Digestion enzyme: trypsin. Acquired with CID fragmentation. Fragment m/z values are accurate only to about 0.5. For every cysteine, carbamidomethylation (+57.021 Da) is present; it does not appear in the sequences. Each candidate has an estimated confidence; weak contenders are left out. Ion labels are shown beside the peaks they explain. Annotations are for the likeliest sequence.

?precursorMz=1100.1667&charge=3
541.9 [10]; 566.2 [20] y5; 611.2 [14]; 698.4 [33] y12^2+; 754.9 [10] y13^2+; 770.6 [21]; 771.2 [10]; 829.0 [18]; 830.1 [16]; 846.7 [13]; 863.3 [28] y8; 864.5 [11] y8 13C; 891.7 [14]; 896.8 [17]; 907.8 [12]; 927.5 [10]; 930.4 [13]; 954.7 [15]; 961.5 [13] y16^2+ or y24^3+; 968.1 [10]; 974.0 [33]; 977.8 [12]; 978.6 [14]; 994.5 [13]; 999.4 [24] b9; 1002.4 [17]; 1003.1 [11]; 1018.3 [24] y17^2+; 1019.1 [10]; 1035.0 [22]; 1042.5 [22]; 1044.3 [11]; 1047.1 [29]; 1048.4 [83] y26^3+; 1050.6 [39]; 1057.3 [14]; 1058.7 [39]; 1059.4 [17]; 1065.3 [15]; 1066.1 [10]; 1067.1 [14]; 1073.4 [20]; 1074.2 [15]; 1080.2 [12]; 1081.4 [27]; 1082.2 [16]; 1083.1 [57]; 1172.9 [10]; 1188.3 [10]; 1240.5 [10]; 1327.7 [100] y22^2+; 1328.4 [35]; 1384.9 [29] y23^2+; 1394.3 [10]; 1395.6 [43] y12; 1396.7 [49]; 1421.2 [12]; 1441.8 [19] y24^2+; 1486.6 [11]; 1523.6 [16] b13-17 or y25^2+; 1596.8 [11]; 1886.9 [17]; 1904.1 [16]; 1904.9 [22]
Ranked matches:
* VGPYNNPQETYNYYSLPFCQPAENPAHK - fairly high
Formula: C149H208N38O46S
Error: -1.3 ppm
Intensity explained: 34%
Cleavages seen: 10 of 27
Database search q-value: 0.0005
Observed mass: 3297.478 Da